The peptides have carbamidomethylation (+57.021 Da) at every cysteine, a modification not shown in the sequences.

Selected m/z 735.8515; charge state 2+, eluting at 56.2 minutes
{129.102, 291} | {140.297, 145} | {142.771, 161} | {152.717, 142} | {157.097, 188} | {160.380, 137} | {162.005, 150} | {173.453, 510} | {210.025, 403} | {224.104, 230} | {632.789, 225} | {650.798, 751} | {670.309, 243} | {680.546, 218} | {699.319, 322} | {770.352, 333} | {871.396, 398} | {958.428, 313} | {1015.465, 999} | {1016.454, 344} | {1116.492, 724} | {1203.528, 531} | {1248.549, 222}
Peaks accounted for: 699.319 (y5), 770.352 (y6), 871.396 (y7), 958.428 (y8), 1015.465 (y9), 1116.492 (y10), 1203.528 (y11), 650.798 (y12^2), 670.309 (y13-18^2)
Peptide: LGPSTGSTAETQCR[Label:13C(6)]
P(correct): 99%
Modifications: a heavy SILAC label on R14
Chemical formula: C51[13C]6H97N19O24S
Calculated monoisotopic mass: 1469.6876 Da
Cleavages seen: 8 of 13
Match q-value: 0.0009
From protein: Zinc finger CCCH domain-containing protein 13 (ZC3H13, Q5T200)
Protein positions: 30-43
Species: Homo sapiens
Neutral mass: 1469.688 Da

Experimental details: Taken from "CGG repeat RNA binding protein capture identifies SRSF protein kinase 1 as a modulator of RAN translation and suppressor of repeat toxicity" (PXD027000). The sample originates from Homo sapiens. Conditions of this sample: strain: HEK293T; material: cells; extract: FLAG pull-down of PP7-tagged RNA. Cleavage enzyme: trypsin. The spectra come from Orbitrap Fusion, and fragmentation was by HCD.